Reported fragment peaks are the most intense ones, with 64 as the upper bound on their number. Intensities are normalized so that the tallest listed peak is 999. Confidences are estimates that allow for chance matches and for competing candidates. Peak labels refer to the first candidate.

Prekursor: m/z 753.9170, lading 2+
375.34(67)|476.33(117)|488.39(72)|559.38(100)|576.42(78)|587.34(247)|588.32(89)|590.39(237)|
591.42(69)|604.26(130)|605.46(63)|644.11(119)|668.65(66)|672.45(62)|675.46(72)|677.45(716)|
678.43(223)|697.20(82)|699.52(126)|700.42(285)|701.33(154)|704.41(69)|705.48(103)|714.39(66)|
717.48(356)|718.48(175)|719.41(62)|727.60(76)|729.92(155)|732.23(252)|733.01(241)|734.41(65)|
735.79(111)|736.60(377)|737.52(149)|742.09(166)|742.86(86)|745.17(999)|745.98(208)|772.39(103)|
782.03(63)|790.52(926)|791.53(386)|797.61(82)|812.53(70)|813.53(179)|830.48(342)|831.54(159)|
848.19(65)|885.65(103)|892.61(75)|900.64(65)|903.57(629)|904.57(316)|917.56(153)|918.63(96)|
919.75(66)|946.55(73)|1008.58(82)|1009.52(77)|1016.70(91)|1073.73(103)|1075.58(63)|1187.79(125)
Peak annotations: y3 (375.34), y4 (476.33), y5 (590.39), y6 (677.45), y7 (790.52), y8 (903.57), y9 (1016.70), y10 (1073.73), y11 (1187.79), y12++ (644.11), b6 (604.26), b7 (717.48), b8 (830.48), b9 (917.56), b6-NH3 (587.34), b7-H2O (699.52), b7-NH3 (700.42), b8-H2O (812.53), b8-NH3 (813.53), b9-NH3 (900.64), a6 (576.42), prec-H2O++ (745.17), b6-NH3 13C (588.32), y5 13C (591.42), b6 13C (605.46), y6 13C (678.43), b7-NH3 13C (701.33), b7 13C (718.48), y7 13C (791.53), b8 13C (831.54), y8 13C (904.57), b9 13C (918.63)
Interpretation: GYVNGLIISNTTVR
Certainty: confident, 99%
Intensity explained: 69%
Backbone bonds with an ion: 10 of 13
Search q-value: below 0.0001
Order not shown by the fragments: G1-Y2, T12-R14

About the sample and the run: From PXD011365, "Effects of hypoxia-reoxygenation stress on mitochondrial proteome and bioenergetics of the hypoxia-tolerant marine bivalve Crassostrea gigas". Species sampled: Magallana gigas. Sample conditions: material: gill mitochondria; extract: phosphoprotein-enriched mitochondrial proteins. The digesting enzyme was trypsin. Low-resolution MS/MS; allow 0.5 m/z on fragment masses.